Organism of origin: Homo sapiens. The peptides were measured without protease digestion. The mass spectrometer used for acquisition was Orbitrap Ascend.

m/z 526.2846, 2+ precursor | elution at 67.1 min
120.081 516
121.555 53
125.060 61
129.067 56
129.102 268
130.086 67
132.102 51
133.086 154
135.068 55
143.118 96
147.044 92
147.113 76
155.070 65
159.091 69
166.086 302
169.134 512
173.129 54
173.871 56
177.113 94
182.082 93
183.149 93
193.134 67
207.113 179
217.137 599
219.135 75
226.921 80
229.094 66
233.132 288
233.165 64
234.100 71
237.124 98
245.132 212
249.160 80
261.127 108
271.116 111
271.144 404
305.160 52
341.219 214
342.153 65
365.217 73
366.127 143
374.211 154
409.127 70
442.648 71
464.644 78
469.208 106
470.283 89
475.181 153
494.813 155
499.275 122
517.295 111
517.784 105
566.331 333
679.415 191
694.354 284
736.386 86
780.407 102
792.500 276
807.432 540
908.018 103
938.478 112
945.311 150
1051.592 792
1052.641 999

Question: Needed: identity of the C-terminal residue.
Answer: F, phenylalanine.

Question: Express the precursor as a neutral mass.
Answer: Using (m/z − 1.00728) × 2, the mass is 1050.555 Da.

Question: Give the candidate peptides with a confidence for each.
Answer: LMINNTKAF 99%

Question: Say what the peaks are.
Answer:
y1	166.086
y2	237.124
y3	365.217
y6	694.354
y7	807.432
y8	938.478
b2	245.132
a2	217.137
imm. F	120.081

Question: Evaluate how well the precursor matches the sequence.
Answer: Expected m/z 526.2839; deviation +1.4 ppm.

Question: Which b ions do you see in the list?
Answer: b2.

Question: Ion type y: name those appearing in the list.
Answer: y1, y2, y3, y6, y7 and y8.

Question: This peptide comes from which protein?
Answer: Dynamin-2 (DNM2, P50570), residues 682 to 690.